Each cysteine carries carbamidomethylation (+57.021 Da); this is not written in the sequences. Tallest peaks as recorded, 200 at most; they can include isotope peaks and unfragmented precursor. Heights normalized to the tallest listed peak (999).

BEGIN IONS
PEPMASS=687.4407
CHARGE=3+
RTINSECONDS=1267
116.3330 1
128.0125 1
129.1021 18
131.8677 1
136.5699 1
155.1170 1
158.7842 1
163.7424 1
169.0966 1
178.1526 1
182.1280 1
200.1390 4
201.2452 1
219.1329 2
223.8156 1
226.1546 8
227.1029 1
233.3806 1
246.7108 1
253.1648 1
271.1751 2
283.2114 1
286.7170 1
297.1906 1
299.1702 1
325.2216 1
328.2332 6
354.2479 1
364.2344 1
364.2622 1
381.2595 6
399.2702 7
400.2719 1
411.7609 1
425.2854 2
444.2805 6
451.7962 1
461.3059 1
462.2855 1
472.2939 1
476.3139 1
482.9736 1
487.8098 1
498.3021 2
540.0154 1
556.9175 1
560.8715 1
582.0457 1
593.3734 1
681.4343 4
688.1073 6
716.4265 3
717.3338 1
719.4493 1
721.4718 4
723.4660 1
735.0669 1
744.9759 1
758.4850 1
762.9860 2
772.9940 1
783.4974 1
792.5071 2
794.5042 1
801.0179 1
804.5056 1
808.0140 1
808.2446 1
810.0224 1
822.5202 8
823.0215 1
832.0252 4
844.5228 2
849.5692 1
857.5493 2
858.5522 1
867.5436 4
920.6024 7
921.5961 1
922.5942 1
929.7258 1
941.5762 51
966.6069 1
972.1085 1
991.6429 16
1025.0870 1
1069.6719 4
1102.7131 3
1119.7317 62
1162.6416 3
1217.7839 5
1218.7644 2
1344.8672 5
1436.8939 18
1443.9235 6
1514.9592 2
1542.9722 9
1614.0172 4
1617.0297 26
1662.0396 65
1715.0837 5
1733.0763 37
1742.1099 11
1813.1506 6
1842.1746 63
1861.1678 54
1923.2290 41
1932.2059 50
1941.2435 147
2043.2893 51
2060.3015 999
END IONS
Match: KAKAPKPKAAKPKSGKPKVT
Estimated probability: 0.99
Mods: none | Elemental formula: C94H170N28O23 | Monoisotopic mass: 2059.2994 Da | Error: +0.4 ppm | Share of listed intensity explained: 90% | Backbone bonds with an ion: 17 of 19 | Neutral mass: 2059.300 Da
Peak assignments:
182.1280 b2-H2O
200.1390 b2
219.1329 y2
271.1751 internal-AKA
297.1906 internal-KAP
325.2216 internal-PKV
328.2332 b3
354.2479 internal-KPK
381.2595 b4-H2O
399.2702 b4
400.2719 b4 M+1
425.2854 b8 2+
444.2805 y4
451.7962 b9-H2O 2+
462.2855 y9-H2O 2+
487.8098 b10-NH3 2+
498.3021 internal-PKSGK
593.3734 internal-PKPKAA
681.4343 p-H2O 3+
716.4265 y7
721.4718 b7
744.9759 b15 2+
822.5202 y16-H2O 2+
823.0215 y16-H2O 2+ M+1
844.5228 y8
849.5692 b8
857.5493 b17 2+
920.6024 b9
941.5762 y9
966.6069 y19 2+
991.6429 b10
1069.6719 y10
1102.7131 b11-NH3
1119.7317 b11
1436.8939 y14
1617.0297 b16
1662.0396 y16
1733.0763 y17
1842.1746 b18
1861.1678 y18
1923.2290 b19-H2O
1932.2059 y19
1941.2435 b19
2060.3015 p

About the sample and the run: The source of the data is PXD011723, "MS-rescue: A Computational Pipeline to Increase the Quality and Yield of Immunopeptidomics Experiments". The sample under study is from Homo sapiens. Immunopeptidomics of the Jurkat T-cell leukemia line, in which HLA class I peptides were isolated after cell lysis with different detergents at concentrations above or below their critical micelle concentration. The data serve to test a computational pipeline that refines peptide-spectrum assignment using the HLA allele binding specificities of the cell line. Sample details: strain: Jurkat; material: cells; health: T-cell acute lymphoblastic leukemia; treatment: lysis with sodium deoxycholate; dose: 0.25% (w/v); extract: HLA class I immunoprecipitation (W6/32); fraction: pooled odd fractions. The workflow contained no protease digestion step. These spectra were measured on Orbitrap Fusion Lumos.